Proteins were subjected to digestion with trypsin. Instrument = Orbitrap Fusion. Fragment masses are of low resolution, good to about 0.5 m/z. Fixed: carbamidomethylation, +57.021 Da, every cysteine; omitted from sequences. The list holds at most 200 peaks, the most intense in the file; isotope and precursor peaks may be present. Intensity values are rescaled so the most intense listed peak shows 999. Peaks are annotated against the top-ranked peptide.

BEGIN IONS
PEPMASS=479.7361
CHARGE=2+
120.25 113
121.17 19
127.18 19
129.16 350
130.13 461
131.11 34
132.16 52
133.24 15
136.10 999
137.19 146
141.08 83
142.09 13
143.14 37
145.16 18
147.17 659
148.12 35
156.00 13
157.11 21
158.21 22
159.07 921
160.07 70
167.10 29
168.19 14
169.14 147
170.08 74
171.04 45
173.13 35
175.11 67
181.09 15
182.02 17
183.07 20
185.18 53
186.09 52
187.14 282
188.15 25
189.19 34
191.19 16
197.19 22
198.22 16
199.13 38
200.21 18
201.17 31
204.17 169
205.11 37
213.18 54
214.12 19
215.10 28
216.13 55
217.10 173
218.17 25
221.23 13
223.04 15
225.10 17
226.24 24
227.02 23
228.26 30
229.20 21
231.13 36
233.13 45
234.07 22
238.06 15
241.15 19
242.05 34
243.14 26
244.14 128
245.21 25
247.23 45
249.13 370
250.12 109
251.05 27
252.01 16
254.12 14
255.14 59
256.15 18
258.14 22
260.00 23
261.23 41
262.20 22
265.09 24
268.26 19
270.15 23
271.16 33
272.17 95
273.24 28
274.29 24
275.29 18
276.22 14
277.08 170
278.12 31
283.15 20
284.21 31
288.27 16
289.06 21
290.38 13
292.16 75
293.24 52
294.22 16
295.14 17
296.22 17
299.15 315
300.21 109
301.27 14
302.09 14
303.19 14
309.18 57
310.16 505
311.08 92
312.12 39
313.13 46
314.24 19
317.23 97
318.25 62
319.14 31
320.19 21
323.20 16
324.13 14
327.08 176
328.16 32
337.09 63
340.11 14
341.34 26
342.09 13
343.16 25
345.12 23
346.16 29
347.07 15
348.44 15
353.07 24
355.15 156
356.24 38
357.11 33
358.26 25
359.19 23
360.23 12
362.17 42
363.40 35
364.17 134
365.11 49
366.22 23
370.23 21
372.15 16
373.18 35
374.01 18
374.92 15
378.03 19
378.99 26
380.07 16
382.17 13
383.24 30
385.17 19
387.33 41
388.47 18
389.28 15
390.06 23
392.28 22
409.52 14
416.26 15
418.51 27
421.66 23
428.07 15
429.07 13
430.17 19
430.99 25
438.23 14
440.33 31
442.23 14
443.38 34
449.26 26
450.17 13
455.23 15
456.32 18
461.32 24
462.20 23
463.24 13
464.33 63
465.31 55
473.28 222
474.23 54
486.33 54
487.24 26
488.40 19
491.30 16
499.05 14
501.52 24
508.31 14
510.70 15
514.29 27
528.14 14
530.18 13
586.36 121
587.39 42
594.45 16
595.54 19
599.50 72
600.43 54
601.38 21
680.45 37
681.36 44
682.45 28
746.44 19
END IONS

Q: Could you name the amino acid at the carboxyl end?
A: Lysine, symbol K.

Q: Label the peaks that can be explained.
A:
y1 147.17
y2 310.16
y3 473.28
y4 586.36
b2 187.14
b3 373.18
b4 486.33
y1-H2O 129.16
y1-NH3 130.13
b2-H2O 169.14
b3-H2O 355.15
Y immonium 136.10
b3-H2O+i 356.24
y3+i 474.23
y4+i 587.39

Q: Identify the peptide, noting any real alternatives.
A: EGWLYYK (98%)

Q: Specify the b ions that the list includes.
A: b2, b3 and b4.

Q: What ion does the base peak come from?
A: m/z 136.10 corresponds to Y immonium, i.e. the immonium ion of tyrosine.

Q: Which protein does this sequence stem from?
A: Rho GTPase activating protein 23 (Arhgap23, F1M2D4), residues 719 to 725 (other genes whose proteins hold it: 1).